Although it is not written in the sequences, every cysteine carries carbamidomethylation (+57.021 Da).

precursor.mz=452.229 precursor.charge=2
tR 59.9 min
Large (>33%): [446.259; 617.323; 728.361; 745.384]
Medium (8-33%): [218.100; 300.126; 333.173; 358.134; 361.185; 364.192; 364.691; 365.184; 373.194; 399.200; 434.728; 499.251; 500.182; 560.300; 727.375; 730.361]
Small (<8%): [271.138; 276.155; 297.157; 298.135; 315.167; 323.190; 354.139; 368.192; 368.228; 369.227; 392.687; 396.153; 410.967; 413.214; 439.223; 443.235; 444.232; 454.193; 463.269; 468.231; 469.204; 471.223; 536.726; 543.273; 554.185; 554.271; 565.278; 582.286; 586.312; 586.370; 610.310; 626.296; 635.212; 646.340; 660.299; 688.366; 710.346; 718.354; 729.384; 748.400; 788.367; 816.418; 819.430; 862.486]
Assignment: SAQGNLGEK - 99%
Mods: none
Chemical formula: C36H62N12O15
Backbone bonds with an ion: 7 of 8
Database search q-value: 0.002
Precursor neutral mass: 902.443 Da
Termini: one end was not made by the enzyme
Identified fragments: [(276.155, "y2"), (315.167, "y3-H2O"), (333.173, "y3"), (364.192, "y7-H2O²⁺"), (373.194, "y7²⁺"), (413.214, "internal QGNL"), (446.259, "y4"), (543.273, "y5-NH3"), (560.300, "y5"), (617.323, "y6"), (727.375, "y7-H2O"), (728.361, "y7-NH3"), (745.384, "y7"), (816.418, "y8")]

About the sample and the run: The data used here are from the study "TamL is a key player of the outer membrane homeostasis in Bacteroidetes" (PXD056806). The origin of the sample is Flavobacterium johnsoniae. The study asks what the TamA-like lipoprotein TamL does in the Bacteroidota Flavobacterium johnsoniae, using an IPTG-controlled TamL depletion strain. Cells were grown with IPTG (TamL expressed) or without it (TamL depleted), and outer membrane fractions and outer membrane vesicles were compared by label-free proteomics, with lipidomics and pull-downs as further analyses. Proteins were subjected to digestion with trypsin. Measured on timsTOF Pro.